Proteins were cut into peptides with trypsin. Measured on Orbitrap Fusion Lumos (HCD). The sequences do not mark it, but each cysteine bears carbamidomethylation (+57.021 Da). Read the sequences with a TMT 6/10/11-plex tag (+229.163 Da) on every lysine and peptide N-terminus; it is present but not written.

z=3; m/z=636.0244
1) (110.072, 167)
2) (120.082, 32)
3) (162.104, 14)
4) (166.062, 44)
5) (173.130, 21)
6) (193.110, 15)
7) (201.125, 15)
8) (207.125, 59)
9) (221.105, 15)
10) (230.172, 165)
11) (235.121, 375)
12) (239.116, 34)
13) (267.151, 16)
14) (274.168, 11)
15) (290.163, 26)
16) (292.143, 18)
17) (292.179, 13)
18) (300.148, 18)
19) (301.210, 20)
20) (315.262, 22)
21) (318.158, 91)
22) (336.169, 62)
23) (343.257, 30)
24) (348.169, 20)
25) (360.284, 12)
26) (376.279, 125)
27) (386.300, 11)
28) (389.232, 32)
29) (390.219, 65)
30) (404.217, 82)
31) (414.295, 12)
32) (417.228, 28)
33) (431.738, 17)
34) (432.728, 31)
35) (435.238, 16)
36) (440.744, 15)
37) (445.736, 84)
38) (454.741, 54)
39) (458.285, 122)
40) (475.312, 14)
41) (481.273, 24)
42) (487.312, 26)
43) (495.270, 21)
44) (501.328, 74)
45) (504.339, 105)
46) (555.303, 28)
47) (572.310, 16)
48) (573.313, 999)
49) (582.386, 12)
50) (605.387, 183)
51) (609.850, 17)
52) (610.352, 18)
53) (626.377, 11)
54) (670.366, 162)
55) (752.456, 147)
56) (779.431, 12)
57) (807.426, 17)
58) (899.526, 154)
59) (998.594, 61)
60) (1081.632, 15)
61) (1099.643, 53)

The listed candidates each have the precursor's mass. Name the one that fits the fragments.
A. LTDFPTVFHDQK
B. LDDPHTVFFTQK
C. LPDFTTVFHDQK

The answer is LDDPHTVFFTQK, option B. The counts of b and y ions that match are 3 for A, 14 for B and 3 for C.

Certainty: 99%
Labelled peaks: {"y1": 376.279, "y2": 504.339, "y3": 605.387, "y4": 752.456, "y5": 899.526, "y6": 998.594, "y7": 1099.643, "b1": 343.257, "b2": 458.285, "b3": 573.313, "b4": 670.366, "b5": 807.426, "b5²⁺": 404.217, "b6²⁺": 454.741, "y2-NH3": 487.312, "y7-H2O": 1081.632, "y8-H2O²⁺": 609.850, "b3-H2O": 555.303, "b6-H2O²⁺": 445.736, "b7-H2O²⁺": 495.270, "a1": 315.262, "a5": 779.431, "internal TV-CO": 173.130, "internal TV": 201.125, "internal PH-CO": 207.125, "internal HT-H2O": 221.105, "internal PH": 235.121, "internal HT": 239.116, "internal PHT-H2O": 318.158, "internal PHT": 336.169, "internal PHTV": 435.238, "Imm-H": 110.072, "Imm-F": 120.082, "tag ion": 230.172, "y8-H2O²⁺ isotope": 610.352}